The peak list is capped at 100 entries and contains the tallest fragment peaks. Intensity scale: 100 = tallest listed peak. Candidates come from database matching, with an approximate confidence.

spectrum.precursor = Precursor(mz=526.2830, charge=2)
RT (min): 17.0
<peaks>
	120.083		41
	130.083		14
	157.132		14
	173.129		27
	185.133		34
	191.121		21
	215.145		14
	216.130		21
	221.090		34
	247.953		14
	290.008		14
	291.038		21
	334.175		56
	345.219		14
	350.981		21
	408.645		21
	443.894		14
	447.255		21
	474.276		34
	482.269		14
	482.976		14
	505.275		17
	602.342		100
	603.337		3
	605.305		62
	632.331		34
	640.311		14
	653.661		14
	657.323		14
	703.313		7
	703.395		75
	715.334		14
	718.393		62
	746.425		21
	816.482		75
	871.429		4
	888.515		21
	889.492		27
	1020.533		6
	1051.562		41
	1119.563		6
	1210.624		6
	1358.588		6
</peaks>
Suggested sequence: YGLIMAGAQK [fairly confident, 90%]
Calculated monoisotopic mass: 1050.5532 Da
Share of listed intensity explained: 28%
Bonds covered: 4 of 9
Neutral mass: 1050.551 Da
Identified fragments: y(5) 474.276 | y(6) +M 605.305 | y(7) +I 718.393 | b(2) +YG 221.090 | b(3) +L 334.175 | b(4) +I 447.255 | parent 1051.562

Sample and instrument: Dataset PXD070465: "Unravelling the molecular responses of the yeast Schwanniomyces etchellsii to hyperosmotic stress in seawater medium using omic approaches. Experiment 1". Experimental condition: organism: Schwanniomyces etchellsii; strain: CECT 11406; material: yeast cells. Enzyme used for proteolysis: trypsin. Instrument = TripleTOF 6600+.